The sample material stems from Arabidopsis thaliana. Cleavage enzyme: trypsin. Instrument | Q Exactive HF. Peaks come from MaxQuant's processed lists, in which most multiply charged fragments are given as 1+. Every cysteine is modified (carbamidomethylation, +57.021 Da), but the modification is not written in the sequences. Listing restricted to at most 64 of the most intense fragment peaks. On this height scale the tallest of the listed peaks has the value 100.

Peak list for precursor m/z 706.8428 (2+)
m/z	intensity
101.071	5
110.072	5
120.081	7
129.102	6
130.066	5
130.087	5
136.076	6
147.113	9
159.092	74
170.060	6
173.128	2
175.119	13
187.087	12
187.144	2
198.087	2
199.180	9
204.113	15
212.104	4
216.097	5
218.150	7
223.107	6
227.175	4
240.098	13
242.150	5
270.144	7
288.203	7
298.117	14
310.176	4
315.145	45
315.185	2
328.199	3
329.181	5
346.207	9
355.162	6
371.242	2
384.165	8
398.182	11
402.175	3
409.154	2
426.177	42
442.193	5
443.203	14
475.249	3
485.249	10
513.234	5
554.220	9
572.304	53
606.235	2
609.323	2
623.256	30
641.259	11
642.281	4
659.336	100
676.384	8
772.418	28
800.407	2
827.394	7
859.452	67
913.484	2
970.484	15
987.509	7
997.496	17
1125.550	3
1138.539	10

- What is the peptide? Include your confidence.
  (pyro)-QQWQSISPEQAK, probability 0.99

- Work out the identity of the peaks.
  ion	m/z
y6	659.336
imm. W	159.092
y8	859.452
y5	572.304
internal QW	315.145
b3	426.177
b5-H2O	623.256
y7	772.418
y9-NH3	970.484
internal QWQ	443.203
b2	240.098
a3	398.182
y9-H2O++	485.249
y3	346.207
y1	147.113
internal WQS-H2O	384.165
y2	218.150
y9	987.509
y1-H2O	129.102
internal PEQ	355.162
y1-NH3	130.087
imm. Q	101.071
internal QS	216.097
internal SPEQ	442.193
y3-NH3	329.181
a2	212.104
y4	475.249
y3-H2O	328.199
internal WQS	402.175
internal QS-H2O	198.087
b3-NH3	409.154

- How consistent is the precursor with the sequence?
  Since the calculated m/z is 706.8439, the error works out to -1.5 ppm.